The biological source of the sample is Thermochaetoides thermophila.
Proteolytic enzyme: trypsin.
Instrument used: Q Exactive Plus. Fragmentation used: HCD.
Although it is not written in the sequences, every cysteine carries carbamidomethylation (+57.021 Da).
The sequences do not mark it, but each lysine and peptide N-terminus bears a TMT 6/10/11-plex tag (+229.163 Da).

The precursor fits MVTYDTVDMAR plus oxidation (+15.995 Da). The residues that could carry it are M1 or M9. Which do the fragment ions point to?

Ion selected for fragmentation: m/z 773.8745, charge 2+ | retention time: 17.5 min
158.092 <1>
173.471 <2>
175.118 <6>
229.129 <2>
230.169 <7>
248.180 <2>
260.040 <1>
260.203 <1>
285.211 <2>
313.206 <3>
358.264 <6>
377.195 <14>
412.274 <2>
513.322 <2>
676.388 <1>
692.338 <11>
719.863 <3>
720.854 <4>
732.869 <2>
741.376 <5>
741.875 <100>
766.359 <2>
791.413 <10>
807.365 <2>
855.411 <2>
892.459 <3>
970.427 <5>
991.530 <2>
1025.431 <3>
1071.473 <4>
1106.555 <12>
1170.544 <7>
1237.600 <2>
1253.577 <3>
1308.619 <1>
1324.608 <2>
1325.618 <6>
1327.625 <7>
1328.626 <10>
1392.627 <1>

y3 at 377.195, y6 at 692.338 and b8 at 1170.544: consistent with M1, not with M9. M[Oxidation]VTYDTVDMAR, modified at M1.

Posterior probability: 0.99
Ion assignments: y1-17 = 158.092, y1 = 175.118, y2-17 = 229.129, intact tag = 230.169, y3 = 377.195, b2-64 = 412.274, b3-64 = 513.322, b4-64 = 676.388, y6 = 692.338, p-64^2 = 741.875, b5-64 = 791.413, y7 = 807.365, b5 = 855.411, b6-64 = 892.459, y8 = 970.427, b7-64 = 991.530, y9 = 1071.473, b8-64 = 1106.555, b8 = 1170.544, b9-64 = 1237.600